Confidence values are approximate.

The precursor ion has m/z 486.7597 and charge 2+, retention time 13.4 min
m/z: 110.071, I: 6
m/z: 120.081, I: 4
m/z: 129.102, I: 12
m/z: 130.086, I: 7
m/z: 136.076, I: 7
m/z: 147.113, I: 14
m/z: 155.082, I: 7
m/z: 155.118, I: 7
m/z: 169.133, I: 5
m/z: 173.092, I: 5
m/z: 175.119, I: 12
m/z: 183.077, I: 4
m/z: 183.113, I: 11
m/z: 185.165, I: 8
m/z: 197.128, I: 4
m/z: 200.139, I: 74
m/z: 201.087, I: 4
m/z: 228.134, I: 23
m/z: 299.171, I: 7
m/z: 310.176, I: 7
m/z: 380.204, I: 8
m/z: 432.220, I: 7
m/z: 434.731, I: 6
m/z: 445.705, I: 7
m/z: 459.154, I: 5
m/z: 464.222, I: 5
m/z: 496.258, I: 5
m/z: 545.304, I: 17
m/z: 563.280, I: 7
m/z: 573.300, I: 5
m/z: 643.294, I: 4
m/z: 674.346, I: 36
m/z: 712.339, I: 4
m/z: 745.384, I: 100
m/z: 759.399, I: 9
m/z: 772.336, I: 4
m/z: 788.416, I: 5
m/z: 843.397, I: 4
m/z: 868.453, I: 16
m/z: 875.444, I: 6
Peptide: NLAELQER (near certain, 99%)
Modified residues: none | Formula: C40H69N13O15 | Calculated monoisotopic mass: 971.5036 Da | Intensity explained: 59% | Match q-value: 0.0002 | Order not shown by the fragments: N1-L2, Q6-E7
Identified fragments: {"internal AE-CO": 173.09, "y1+": 175.12, "internal AE-H2O": 183.08, "a2+": 200.14, "internal AE": 201.09, "b2+": 228.13, "b3+": 299.17, "y3+": 432.22, "y4+": 545.30, "y5+": 674.35, "y6+": 745.38}

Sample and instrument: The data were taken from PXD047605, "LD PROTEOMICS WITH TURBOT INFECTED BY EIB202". The biological material was derived from Scophthalmus maximus. The sample: material: liver lipid droplets; time: 48 hours post-injection; treatment: PBS injection (control). Proteins were subjected to digestion with trypsin. Run on Q Exactive HF, fragmented with HCD.